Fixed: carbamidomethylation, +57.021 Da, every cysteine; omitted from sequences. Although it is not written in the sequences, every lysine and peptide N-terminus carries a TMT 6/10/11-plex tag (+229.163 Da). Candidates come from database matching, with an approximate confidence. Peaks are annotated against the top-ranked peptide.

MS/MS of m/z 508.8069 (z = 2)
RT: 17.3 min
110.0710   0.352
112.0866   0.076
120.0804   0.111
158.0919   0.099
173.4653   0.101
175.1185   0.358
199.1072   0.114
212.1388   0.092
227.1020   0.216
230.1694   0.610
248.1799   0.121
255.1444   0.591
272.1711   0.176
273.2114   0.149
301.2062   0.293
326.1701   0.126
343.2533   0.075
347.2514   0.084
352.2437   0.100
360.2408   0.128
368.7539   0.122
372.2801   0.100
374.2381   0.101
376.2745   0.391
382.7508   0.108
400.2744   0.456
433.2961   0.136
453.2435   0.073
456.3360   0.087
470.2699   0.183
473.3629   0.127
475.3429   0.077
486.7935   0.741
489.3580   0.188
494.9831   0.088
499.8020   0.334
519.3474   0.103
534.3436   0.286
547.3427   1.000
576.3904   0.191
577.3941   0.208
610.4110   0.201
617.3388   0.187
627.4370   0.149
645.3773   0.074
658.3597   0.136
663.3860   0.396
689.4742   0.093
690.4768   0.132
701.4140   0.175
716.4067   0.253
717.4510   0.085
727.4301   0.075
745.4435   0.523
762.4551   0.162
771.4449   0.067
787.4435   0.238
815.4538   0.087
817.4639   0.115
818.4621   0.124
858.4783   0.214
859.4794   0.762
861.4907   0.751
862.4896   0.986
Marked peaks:
m/z 175.1185: y1 +R
m/z 272.1711: y2 +P
m/z 470.2699: y4 +PT
m/z 617.3388: y5 +F
m/z 716.4067: y6 +V
m/z 301.2062: b1 +A
m/z 400.2744: b2 +V
m/z 547.3427: b3 +F
m/z 745.4435: b5 +PT
m/z 158.0919: y1-NH3
m/z 255.1444: y2-NH3
m/z 453.2435: y4-NH3
m/z 727.4301: b5-H2O
m/z 273.2114: a1
m/z 372.2801: a2
m/z 519.3474: a3
m/z 717.4510: a5
m/z 499.8020: precursor-H2O++
m/z 112.0866: Imm-R-NH3
m/z 120.0804: Imm-F
m/z 230.1694: intact tag
Best hit: AVFPTPR, 98%
Mods: only the fixed ones; Elemental formula: C45[13C]4H78N11[15N]O11; Explained intensity: 39%; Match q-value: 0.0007; Protein's organism: Chaetomium thermophilum; Precursor neutral mass: 1015.599 Da; Order not shown by the fragments: P4-T5

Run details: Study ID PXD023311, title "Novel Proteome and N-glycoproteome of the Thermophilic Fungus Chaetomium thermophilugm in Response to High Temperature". Material from Thermochaetoides thermophila was analysed. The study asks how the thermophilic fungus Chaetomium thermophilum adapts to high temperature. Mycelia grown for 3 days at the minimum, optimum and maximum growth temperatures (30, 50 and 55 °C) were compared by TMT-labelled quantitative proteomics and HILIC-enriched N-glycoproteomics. Conditions of this sample: strain: CGMCC 3.17990; material: mycelium; medium: CCM medium; time: 3 days growth; temperature: 30, 50 and 55 °C mixed in one TMT set; fraction: 11. Peptides were produced with trypsin as the protease. MS/MS on Q Exactive Plus, fragmentation by HCD.